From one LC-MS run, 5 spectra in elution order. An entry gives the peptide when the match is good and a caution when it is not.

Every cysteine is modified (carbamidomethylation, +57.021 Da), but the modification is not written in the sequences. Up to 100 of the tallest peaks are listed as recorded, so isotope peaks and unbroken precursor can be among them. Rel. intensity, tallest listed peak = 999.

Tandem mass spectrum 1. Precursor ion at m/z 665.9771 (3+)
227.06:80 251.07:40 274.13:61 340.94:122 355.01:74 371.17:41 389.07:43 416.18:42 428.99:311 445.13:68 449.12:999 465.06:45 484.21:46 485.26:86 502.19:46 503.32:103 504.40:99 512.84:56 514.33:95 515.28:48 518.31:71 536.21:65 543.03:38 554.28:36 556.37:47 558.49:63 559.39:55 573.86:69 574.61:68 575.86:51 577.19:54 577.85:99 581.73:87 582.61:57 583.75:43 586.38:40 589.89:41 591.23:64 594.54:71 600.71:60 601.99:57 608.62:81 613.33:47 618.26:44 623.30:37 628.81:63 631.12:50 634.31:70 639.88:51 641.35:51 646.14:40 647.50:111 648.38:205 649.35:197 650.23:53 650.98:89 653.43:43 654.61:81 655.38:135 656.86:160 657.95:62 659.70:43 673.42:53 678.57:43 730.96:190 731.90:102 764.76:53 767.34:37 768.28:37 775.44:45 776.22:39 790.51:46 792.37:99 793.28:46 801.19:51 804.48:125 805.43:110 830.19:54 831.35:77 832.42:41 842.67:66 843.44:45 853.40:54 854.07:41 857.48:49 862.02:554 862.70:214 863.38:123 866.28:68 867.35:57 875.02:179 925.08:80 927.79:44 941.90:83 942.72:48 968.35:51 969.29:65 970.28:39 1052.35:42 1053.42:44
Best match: LCDFN[Deamidated]GTCPVNVDDLKK
Certainty: 95%
Fragment ions: b2 (274.13); b3 (389.07); y12+++ (449.12); b8++ or y4-H2O (485.26); y4 (503.32); y9++ (514.33); b4 (536.21); y5 (618.26); y13++ (730.96); b7-NH3 (792.37); b7-NH3 13C (793.28); y14++ (804.48); y15++ (862.02); y16++ (941.90); b8 (969.29); b8 13C (970.28)

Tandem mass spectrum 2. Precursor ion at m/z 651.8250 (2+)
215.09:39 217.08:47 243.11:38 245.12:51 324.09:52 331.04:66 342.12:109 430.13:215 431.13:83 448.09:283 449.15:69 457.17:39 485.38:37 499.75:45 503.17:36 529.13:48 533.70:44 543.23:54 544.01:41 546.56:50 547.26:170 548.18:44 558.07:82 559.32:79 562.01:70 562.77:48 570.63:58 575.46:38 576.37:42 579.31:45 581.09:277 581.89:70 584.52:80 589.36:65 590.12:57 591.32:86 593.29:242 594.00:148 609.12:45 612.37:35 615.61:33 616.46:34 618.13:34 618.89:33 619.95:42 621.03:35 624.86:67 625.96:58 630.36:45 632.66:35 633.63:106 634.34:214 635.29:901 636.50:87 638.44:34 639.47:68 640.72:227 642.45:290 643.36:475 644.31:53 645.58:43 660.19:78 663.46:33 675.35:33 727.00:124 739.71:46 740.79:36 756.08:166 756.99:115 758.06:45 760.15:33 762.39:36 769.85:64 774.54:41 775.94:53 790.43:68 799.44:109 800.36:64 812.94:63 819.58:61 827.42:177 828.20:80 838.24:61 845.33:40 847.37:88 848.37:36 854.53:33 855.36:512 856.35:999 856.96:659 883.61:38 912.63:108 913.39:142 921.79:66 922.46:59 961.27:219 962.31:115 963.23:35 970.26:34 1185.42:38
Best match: ELVN[Deamidated]GELVDNTV
Certainty: 95%
Fragment ions: a2 (215.09); b2 (243.11); b3-H2O (324.09); b3 (342.12); y4-H2O (430.13); y4 (448.09); y4 13C (449.15); b4 (457.17); y5 (547.26); y5 13C (548.18); y6 (660.19); b7 (756.08); a8 (827.42); b8 (855.36); y9 (961.27); y9 13C (962.31); b9 (970.26); b11 (1185.42)

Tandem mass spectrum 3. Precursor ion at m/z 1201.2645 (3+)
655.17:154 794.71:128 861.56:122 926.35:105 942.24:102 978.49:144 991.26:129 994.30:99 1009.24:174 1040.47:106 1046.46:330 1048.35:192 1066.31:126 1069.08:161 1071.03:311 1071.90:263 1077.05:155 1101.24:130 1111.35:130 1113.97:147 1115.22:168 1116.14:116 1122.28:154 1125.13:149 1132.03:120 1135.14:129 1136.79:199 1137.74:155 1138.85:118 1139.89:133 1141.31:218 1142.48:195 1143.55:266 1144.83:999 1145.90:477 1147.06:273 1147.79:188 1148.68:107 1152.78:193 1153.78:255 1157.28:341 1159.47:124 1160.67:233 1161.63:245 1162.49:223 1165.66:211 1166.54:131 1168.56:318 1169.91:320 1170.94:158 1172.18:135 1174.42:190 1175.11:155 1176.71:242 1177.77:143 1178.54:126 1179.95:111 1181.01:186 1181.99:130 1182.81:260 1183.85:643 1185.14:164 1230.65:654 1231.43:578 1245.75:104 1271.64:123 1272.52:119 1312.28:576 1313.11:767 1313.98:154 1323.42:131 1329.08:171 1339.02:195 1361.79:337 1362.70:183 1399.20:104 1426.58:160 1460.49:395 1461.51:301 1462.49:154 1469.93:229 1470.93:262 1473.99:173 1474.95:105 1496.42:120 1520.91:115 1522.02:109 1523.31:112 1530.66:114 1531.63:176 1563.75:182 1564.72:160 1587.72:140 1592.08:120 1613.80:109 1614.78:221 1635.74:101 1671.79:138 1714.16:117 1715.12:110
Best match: FLLTSTSEVYGDPLQHPQPESYWGNVNPIGVR via the M+1 peak
Certainty: 90%
Fragment ions: b9 (978.49); y20++ (1144.83); y22++ (1230.65); b22++ (1245.75); y23++ (1312.28); y12 or y24++ (1361.79); y26++ (1469.93); b26++ (1473.99); b27++ (1530.66); y28++ (1563.75); y14 (1587.72); b29++ (1635.74); b31++ (1714.16)

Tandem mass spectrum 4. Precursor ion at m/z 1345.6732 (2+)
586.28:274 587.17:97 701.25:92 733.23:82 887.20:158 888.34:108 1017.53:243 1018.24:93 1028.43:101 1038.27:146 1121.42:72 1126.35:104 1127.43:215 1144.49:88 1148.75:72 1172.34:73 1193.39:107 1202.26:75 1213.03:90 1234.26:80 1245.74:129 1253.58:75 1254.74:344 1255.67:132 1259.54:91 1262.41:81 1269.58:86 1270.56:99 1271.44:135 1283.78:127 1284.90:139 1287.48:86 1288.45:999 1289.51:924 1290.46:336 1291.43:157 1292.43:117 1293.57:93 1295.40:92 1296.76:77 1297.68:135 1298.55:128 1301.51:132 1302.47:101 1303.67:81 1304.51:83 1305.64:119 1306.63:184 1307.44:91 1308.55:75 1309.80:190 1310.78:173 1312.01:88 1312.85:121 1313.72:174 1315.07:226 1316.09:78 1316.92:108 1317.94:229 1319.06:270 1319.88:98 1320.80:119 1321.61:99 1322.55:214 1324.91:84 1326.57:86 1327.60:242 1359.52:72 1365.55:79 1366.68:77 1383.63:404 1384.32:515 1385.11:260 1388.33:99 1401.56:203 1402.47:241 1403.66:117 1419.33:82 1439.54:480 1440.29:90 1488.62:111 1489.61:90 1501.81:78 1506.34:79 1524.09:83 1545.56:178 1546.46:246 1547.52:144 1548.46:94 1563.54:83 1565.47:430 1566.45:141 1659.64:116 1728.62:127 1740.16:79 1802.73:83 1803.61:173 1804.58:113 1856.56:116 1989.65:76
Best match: YPLLVDADGSLGSLPN[Deamidated]QESFPDLGGK
Certainty: 45%
Other possibilities: YPLLVDADGSLGSLPNQ[Deamidated]ESFPDLGGK, 15%; YPLLVDADGSLGSLPNQESFPDLGGK via the M+1 peak, 10%; another sequence or form, 30%
Either deamidation, or the instrument picked a heavier isotope.
Fragment ions under the best match: b5 or y6 (586.28); b6 (701.25); y7 (733.23); b8 (887.20); b8 13C (888.34); b11-H2O (1126.35); b11 (1144.49); b13-H2O (1270.56); b13 (1288.45); b14-H2O (1383.63); b14 (1401.56); y13 (1402.47); y13 13C (1403.66); y15 (1546.46); y15 13C (1547.52); y16 (1659.64); y18 (1803.61); y18 13C (1804.58); y20 (1989.65)

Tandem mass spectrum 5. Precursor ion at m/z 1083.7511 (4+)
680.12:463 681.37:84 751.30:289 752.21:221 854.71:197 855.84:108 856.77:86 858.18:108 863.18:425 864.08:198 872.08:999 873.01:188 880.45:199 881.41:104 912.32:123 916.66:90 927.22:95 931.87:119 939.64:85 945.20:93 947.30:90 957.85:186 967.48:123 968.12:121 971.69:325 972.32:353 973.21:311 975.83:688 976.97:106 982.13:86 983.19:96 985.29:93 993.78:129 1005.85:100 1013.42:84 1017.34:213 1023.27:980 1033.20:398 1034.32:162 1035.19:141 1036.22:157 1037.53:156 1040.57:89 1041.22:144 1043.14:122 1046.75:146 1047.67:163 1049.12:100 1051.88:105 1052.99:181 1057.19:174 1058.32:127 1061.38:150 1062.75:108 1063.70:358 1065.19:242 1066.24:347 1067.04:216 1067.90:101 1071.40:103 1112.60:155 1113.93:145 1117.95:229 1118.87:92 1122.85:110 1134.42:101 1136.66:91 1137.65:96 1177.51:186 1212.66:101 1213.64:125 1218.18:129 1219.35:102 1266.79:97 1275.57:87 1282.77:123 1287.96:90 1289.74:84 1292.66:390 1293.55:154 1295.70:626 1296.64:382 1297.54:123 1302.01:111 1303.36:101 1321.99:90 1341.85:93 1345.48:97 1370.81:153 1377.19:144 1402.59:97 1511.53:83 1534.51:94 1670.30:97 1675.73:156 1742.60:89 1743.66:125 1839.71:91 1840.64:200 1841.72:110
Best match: none found

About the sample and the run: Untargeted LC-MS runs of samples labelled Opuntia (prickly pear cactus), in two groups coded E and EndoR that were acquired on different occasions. Digestion: trypsin. Fragmentation used: CID. Fragment m/z values are accurate only to about 0.5.